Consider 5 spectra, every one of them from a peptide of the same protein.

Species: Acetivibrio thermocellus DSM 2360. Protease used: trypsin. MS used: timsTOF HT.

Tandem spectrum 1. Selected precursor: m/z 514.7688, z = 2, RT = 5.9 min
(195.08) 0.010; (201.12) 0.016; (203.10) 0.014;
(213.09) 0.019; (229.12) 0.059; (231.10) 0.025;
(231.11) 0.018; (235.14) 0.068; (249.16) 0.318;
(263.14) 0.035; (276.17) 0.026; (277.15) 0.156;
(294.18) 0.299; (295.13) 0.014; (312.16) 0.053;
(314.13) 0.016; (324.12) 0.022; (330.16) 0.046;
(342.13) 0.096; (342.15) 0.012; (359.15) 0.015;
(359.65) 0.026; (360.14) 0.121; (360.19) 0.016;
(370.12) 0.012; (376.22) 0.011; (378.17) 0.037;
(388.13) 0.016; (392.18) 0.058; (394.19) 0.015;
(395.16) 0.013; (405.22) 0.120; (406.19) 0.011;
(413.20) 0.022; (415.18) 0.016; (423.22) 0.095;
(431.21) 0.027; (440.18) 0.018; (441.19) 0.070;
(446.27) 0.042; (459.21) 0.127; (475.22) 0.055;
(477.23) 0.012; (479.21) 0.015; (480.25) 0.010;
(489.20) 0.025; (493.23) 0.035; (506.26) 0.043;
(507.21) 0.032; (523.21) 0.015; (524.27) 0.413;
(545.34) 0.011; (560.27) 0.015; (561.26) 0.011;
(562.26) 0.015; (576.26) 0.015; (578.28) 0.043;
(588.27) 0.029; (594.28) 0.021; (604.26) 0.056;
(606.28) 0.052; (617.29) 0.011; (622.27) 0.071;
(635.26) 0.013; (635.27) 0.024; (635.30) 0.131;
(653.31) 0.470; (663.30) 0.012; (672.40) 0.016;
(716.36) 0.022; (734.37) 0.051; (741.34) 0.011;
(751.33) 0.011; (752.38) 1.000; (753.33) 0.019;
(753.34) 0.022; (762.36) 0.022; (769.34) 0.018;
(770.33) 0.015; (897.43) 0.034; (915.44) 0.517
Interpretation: IYVETEFK
Estimated confidence: 99%
Identified fragments: 294.18 -> y2, 423.22 -> y3, 524.27 -> y4, 653.31 -> y5, 752.38 -> y6, 915.44 -> y7, 277.15 -> b2, 376.22 -> b3, 276.17 -> y2-H2O, 405.22 -> y3-H2O, 406.19 -> y3-NH3, 506.26 -> y4-H2O, 635.30 -> y5-H2O, 734.37 -> y6-H2O, 897.43 -> y7-H2O, 249.16 -> a2, 201.12 -> int. VE-CO, 203.10 -> int. ET-CO, 213.09 -> int. ET-H2O, 229.12 -> int. VE, 231.10 -> int. ET, 235.14 -> int. YV-CO, 263.14 -> int. YV, 312.16 -> int. VET-H2O, 330.16 -> int. VET, 342.13 -> int. ETE-H2O, 360.14 -> int. ETE, 378.17 -> int. TEF, 392.18 -> int. YVE, 459.21 -> int. VETE, 493.23 -> int. YVET, 507.21 -> int. ETEF

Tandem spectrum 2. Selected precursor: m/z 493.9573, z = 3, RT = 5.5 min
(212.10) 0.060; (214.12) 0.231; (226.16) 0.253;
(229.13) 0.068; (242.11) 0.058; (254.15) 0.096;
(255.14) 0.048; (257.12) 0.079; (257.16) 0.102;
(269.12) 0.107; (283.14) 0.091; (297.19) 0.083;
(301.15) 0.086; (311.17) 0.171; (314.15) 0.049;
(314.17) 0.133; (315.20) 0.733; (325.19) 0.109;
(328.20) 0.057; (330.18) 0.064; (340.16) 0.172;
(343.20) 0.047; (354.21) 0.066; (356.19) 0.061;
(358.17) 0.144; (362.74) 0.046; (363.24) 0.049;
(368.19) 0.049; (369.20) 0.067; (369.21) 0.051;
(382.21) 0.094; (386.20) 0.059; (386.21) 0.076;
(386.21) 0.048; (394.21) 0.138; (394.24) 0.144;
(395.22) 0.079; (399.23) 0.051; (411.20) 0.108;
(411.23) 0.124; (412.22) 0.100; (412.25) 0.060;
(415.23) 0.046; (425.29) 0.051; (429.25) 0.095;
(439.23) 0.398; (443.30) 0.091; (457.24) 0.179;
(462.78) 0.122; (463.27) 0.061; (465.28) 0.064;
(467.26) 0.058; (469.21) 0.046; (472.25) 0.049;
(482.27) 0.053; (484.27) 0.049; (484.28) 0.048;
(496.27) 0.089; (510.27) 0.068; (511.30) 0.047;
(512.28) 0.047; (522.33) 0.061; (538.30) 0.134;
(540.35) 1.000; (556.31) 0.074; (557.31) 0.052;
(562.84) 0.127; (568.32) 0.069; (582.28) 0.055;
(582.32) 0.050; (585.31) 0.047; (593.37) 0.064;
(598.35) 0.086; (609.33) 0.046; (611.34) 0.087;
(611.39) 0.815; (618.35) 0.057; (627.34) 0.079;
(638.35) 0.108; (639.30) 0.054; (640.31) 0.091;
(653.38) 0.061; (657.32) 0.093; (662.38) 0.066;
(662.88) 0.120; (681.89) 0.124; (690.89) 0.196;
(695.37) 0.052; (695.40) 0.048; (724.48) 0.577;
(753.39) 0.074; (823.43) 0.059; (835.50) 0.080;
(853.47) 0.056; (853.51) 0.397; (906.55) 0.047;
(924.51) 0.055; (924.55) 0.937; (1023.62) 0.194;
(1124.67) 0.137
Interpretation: VGGAATVAELAPKPAK
Estimated confidence: 99%
Identified fragments: 315.20 -> y3, 443.30 -> y4, 540.35 -> y5, 611.39 -> y6, 724.48 -> y7, 362.74 -> y7 2+, 853.51 -> y8, 924.55 -> y9, 462.78 -> y9 2+, 1023.62 -> y10, 1124.67 -> y11, 562.84 -> y11 2+, 598.35 -> y12 2+, 662.38 -> y14 2+, 690.89 -> y15 2+, 214.12 -> b3, 356.19 -> b5, 457.24 -> b6, 556.31 -> b7, 627.34 -> b8, 297.19 -> y3-H2O, 425.29 -> y4-H2O, 835.50 -> y8-H2O, 906.55 -> y9-H2O, 653.38 -> y14-H2O 2+, 681.89 -> y15-H2O 2+, 439.23 -> b6-H2O, 538.30 -> b7-H2O, 609.33 -> b8-H2O, 328.20 -> a5, 429.25 -> a6, 226.16 -> int. PK, 257.12 -> int. GGAA, 301.15 -> int. GAAT, 314.17 -> int. AEL, 343.20 -> int. AATV, 394.24 -> int. APKP

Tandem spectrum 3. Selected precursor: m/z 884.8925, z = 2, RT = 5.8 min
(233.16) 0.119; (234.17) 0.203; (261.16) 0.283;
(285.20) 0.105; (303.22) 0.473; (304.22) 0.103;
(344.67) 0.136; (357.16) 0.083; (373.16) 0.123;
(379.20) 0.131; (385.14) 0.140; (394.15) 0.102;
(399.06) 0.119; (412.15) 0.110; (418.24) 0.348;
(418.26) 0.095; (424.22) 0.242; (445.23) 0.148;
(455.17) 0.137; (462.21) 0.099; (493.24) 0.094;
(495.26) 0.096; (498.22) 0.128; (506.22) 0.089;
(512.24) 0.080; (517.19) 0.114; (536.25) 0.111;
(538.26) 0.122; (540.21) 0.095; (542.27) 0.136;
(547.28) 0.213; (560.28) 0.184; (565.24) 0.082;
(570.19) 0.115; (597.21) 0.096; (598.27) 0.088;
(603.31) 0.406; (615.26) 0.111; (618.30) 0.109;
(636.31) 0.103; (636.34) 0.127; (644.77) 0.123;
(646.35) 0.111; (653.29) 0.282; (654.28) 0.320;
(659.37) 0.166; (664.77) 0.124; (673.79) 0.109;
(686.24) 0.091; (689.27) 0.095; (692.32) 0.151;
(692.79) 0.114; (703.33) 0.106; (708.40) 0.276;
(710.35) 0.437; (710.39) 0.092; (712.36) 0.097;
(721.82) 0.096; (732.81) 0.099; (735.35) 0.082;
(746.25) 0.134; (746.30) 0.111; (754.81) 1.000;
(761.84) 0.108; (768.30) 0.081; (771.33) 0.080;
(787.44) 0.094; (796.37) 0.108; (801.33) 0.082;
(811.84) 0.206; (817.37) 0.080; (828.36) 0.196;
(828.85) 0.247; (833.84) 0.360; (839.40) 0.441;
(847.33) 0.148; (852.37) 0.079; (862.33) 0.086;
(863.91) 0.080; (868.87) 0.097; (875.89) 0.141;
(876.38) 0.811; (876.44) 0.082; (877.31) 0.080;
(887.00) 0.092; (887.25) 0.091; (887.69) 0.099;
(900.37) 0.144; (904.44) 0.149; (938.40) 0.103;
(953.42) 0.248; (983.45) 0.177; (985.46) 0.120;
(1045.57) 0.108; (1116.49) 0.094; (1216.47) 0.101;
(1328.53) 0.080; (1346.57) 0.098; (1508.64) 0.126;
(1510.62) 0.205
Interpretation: LFYNDYNEYEDRK
Estimated confidence: 99%
Identified fragments: 303.22 -> y2, 418.24 -> y3, 547.28 -> y4, 710.35 -> y5, 839.40 -> y6, 953.42 -> y7, 1116.49 -> y8, 1508.64 -> y11, 754.81 -> y11 2+, 828.36 -> y12 2+, 261.16 -> b2, 424.22 -> b3, 538.26 -> b4, 653.29 -> b5, 811.84 -> b12 2+, 285.20 -> y2-H2O, 1328.53 -> y10-NH3, 664.77 -> y10-NH3 2+, 746.30 -> y11-NH3 2+, 233.16 -> a2, 875.89 -> precursor-H2O 2+, 876.38 -> precursor-NH3 2+, 540.21 -> int. FYND, 828.85 -> y12 2+ 13C

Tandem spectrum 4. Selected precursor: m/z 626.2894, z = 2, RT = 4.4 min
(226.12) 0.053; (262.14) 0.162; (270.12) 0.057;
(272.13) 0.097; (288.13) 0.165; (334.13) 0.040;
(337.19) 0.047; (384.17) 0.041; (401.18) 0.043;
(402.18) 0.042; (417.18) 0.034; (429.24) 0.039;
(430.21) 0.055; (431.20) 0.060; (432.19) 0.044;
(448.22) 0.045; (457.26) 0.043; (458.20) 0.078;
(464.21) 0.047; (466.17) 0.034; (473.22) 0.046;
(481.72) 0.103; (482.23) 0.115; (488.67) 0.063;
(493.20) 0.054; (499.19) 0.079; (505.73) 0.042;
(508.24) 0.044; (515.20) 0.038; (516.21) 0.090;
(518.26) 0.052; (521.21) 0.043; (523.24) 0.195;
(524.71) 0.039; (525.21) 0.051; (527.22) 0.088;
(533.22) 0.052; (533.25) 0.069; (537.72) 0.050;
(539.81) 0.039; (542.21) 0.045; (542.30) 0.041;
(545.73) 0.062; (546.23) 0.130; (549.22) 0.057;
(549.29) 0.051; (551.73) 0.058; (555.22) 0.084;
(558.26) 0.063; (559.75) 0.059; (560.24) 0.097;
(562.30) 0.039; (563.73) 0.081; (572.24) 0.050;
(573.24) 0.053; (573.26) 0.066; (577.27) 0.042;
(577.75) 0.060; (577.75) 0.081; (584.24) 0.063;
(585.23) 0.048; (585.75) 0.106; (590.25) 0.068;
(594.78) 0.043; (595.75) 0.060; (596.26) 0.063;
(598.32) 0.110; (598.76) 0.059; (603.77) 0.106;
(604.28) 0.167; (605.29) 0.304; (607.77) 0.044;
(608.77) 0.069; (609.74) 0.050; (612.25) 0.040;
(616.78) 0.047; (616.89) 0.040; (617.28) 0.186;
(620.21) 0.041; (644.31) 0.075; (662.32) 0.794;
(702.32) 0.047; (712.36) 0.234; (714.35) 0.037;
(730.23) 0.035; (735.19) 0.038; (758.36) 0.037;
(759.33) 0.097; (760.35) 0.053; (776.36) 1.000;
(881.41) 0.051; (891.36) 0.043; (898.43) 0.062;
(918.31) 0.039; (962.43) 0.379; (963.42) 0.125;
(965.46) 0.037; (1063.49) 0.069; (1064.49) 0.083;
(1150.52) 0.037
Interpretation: TSTWNGPM(+15.99)VDK
Estimated confidence: 99%
Identified fragments: 262.14 -> y2, 508.24 -> y4, 605.29 -> y5, 662.32 -> y6, 776.36 -> y7, 962.43 -> y8, 481.72 -> y8 2+, 1063.49 -> y9, 1150.52 -> y10, 590.25 -> b5, 891.36 -> b8, 598.32 -> y6-CH4SO, 644.31 -> y6-H2O, 712.36 -> y7-CH4SO, 758.36 -> y7-H2O, 759.33 -> y7-NH3, 473.22 -> y8-NH3 2+, 523.24 -> y9-H2O 2+, 272.13 -> b3-H2O, 458.20 -> b4-H2O, 572.24 -> b5-H2O, 573.24 -> b5-NH3, 617.28 -> precursor-H2O 2+, 270.12 -> int. TW-H2O, 288.13 -> int. TW, 401.18 -> int. GPM(+15.99)V, 1064.49 -> y9 13C

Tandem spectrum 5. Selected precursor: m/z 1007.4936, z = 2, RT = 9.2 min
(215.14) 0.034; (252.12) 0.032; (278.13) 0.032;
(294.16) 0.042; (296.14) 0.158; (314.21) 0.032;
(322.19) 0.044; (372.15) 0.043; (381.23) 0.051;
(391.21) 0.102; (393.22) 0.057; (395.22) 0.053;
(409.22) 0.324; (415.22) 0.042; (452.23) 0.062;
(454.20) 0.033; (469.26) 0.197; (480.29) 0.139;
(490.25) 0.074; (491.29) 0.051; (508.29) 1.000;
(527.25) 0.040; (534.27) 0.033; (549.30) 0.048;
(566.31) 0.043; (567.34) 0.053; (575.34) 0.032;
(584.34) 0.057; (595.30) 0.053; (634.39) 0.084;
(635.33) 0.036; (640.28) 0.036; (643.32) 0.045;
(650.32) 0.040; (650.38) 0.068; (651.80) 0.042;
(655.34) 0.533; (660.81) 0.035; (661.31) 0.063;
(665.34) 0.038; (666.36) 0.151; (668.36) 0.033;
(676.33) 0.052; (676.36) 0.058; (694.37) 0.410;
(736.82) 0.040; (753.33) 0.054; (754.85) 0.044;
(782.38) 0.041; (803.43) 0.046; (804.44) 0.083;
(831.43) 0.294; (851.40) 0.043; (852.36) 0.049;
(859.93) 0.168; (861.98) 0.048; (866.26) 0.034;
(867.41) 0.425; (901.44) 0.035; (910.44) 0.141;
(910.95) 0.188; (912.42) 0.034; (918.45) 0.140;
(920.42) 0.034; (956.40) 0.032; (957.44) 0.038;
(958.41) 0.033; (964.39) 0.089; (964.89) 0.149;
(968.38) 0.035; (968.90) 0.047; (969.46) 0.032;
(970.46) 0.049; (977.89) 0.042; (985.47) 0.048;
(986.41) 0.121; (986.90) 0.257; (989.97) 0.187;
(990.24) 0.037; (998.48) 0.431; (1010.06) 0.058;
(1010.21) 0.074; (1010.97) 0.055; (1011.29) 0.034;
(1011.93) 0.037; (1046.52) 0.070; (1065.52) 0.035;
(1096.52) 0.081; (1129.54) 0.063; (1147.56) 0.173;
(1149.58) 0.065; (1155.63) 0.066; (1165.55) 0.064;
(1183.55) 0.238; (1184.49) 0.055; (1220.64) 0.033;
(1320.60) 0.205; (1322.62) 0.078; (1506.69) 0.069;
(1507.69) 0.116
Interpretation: GHTLVWHSQTPDWFFR
Estimated confidence: 99%
Identified fragments: 322.19 -> y2, 469.26 -> y3, 655.34 -> y4, 867.41 -> y6, 1096.52 -> y8, 1183.55 -> y9, 1320.60 -> y10, 660.81 -> y10 2+, 1506.69 -> y11, 859.93 -> y13 2+, 910.44 -> y14 2+, 296.14 -> b3, 409.22 -> b4, 508.29 -> b5, 694.37 -> b6, 831.43 -> b7, 918.45 -> b8, 1046.52 -> b9, 1147.56 -> b10, 920.42 -> b15 2+, 452.23 -> y3-NH3, 753.33 -> y5-NH3, 1165.55 -> y9-H2O, 651.80 -> y10-H2O 2+, 851.40 -> y13-NH3 2+, 901.44 -> y14-H2O 2+, 970.46 -> y15-NH3 2+, 278.13 -> b3-H2O, 391.21 -> b4-H2O, 676.36 -> b6-H2O, 1129.54 -> b10-H2O, 381.23 -> a4, 480.29 -> a5, 803.43 -> a7, 998.48 -> precursor-H2O 2+, 215.14 -> int. TL, 454.20 -> int. HSQT, 910.95 -> y14 2+ 13C, 1507.69 -> y11 13C

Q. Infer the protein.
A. Beta-xylanase (Cthe_1838, A3DGI0).

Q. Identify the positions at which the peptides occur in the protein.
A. TSTWNGPMVDK (75-85), IYVETEFK (159-166), VGGAATVAELAPKPAK (209-224), GHTLVWHSQTPDWFFR (288-303), LFYNDYNEYEDRK (403-415).

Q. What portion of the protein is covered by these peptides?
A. 10% of the sequence (64 out of 619 residues).